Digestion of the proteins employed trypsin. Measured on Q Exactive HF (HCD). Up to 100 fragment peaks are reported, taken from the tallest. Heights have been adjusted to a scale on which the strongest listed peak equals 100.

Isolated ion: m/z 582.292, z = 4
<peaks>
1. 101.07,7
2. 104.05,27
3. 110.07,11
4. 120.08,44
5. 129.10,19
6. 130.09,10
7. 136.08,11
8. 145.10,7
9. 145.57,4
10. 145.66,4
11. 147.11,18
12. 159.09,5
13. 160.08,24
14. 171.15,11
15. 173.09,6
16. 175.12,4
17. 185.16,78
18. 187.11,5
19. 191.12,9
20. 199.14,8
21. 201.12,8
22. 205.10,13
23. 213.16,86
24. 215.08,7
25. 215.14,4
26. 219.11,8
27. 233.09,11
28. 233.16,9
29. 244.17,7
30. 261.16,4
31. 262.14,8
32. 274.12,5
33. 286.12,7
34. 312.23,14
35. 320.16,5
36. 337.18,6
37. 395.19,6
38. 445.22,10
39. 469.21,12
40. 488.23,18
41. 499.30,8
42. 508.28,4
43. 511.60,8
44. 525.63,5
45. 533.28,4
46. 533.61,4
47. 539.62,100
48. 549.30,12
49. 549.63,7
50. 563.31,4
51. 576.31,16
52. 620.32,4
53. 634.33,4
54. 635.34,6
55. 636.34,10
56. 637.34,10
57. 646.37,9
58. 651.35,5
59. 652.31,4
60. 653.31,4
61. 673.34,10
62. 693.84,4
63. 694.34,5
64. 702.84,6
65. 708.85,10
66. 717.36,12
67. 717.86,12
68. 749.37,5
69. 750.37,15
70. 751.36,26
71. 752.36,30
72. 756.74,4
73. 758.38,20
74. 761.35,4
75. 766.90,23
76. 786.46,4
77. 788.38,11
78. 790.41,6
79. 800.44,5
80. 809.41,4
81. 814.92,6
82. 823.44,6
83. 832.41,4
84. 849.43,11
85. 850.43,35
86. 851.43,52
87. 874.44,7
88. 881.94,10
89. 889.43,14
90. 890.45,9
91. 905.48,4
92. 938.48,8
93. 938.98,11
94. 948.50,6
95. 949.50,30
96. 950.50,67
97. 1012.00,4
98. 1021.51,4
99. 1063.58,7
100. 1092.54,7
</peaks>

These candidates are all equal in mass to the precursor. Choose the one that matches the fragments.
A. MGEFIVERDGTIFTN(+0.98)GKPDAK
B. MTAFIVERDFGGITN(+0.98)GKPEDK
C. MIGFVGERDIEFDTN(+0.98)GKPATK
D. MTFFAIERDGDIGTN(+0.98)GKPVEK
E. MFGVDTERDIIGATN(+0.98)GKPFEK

Candidate B. Ion matches (b and y): 1 for A, 14 for B, 3 for C, 2 for D and 1 for E.

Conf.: 99%
Peaks accounted for:
120.08  Imm-F
104.05  Imm-M
129.10  y(1)-18
488.23  y(4)
147.11  y(1)
889.43  y(8)
205.10  a(2)
233.09  b(2)
788.38  y(7)
938.98  y(17)^2 isotope
130.09  y(1)-17
673.34  y(6)
881.94  y(16)^2
445.22  y(8)^2
262.14  y(2)
938.48  y(17)^2
286.12  b(3)-18
215.08  b(2)-18
948.50  b(8)
337.18  y(6)^2
1012.00  y(18)^2
832.41  y(15)^2